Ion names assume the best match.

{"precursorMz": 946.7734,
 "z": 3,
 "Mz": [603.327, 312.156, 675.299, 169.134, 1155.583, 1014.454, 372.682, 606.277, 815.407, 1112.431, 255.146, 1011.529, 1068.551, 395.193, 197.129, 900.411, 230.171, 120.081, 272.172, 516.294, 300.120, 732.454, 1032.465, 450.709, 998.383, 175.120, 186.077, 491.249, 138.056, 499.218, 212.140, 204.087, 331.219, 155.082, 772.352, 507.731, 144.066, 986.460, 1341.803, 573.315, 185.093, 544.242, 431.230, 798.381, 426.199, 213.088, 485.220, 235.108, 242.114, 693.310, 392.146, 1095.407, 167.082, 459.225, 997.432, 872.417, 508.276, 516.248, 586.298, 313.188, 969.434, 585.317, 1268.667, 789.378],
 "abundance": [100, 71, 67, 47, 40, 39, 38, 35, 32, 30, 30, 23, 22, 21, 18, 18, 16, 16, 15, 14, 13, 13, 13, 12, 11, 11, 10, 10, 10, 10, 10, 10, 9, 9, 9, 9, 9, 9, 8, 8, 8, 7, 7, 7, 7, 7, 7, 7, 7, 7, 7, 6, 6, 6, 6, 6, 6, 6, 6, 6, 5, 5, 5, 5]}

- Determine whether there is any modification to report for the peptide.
  Yes, it bears a TMT 6/10/11-plex tag on the N-terminus, carbamidomethylation on C2 and phosphorylation on S4.

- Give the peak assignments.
  y1	175.120
y2	272.172
y4	516.294
y5	603.327
y7	815.407
y9	1011.529
y10	1068.551
y11	1155.583
y12	1268.667
b1	331.219
b2	491.249
b3	606.277
b6	998.383
b7	1112.431
y2-NH3	255.146
y5-H2O	585.317
y5-NH3	586.298
y7-NH3	798.381
b4-H3PO4	675.299
b5-H3PO4	772.352
b6-H3PO4	900.411
b7-H3PO4	1014.454
b7-NH3	1095.407
GP internal	155.082
SP-H2O internal	167.082
PV-CO internal	169.134
SP internal	185.093
PV internal	197.129
PD internal	213.088
SGP internal	242.114
PDS internal	300.120
PVD internal	312.156
NPVD internal	426.199
PVDF internal	459.225
PDSPF internal	544.242
imm. F	120.081
cleaved tag	230.171

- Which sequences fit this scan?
  (tmt)-TC(cam)DS(ph)PQNPVDFISGPVPDSPFPR
Confidence: confident, 99%

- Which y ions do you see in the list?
  y1, y2, y4, y5, y7, y9, y10, y11 and y12.

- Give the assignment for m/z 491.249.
  Peak at m/z 491.249, assigned b2: the first 2 residues (TC), charge 1+.